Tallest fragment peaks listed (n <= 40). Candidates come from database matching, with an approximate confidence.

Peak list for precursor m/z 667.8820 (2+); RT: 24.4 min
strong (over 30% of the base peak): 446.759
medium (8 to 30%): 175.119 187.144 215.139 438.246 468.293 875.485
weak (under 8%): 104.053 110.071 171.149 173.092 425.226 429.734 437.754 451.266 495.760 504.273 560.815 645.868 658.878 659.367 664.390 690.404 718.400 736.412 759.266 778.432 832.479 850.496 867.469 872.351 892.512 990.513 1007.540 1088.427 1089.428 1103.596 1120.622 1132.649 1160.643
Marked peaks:
- 446.759: y8²⁺
- 187.144: a2
- 875.485: y8-NH3
- 175.119: y1
- 468.293: y4
- 215.139: b2
- 438.246: y8-NH3²⁺
- 892.512: y8
- 990.513: y9-NH3
- 1132.649: a11
- 1103.596: y10-NH3
- 867.469: b8
- 425.226: int PNGR
- 1160.643: b11
- 560.815: y10²⁺
- 778.432: y7-NH3
- 664.390: y6-NH3
- 1007.540: y9
- 504.273: y9²⁺
- 1120.622: y10
- 659.367: precursor-NH3²⁺
- 495.760: y9-NH3²⁺
- 451.266: y4-NH3
- 658.878: precursor-H2O²⁺
Plausible peptides:
* TIIDPNGRPPVR [fairly high]
Mods: none | Formula: C58H99N19O17 | Calculated mass: 1333.7466 Da | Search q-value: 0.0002 | Neutral mass: 1333.749 Da | Peptide ends: one end was not made by the enzyme

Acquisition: The digestion used trypsin. Fragment ions were generated by HCD.